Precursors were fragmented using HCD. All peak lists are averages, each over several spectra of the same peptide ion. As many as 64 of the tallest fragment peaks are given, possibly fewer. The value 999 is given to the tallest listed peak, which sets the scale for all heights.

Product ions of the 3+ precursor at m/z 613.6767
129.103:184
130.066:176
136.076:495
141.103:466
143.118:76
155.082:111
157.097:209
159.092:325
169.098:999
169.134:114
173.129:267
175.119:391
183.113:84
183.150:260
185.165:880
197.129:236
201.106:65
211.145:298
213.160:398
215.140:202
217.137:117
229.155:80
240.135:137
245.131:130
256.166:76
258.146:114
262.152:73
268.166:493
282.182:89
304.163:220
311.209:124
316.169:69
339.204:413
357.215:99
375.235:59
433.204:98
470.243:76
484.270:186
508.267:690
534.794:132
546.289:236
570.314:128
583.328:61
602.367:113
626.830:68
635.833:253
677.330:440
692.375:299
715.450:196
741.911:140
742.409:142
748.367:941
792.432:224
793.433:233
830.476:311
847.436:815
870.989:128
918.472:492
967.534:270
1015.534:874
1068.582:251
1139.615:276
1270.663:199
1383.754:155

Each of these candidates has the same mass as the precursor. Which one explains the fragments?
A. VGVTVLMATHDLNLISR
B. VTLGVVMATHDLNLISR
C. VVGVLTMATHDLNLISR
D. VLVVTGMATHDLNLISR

Candidate A.

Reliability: 90%
Other candidates: VGVTVLMATHDINLISR 5%
Peak labels, assuming the first:
129.103 → a2
157.097 → b2
175.119 → y1
240.135 → internal GVT-H2O
256.166 → b3
258.146 → internal GVT
262.152 → y2
316.169 → internal LMA
339.204 → b4-H2O
357.215 → b4
375.235 → y3
484.270 → y8(2+)
534.794 → y9(2+)
570.314 → y10(2+)
602.367 → y5
626.830 → y11-H2O(2+)
635.833 → y11(2+)
692.375 → y12(2+)
715.450 → y6
741.911 → y13(2+)
742.409 → y13(2+)+i
792.432 → y14(2+)
830.476 → y7
967.534 → y8
1068.582 → y9
1139.615 → y10
1270.663 → y11
1383.754 → y12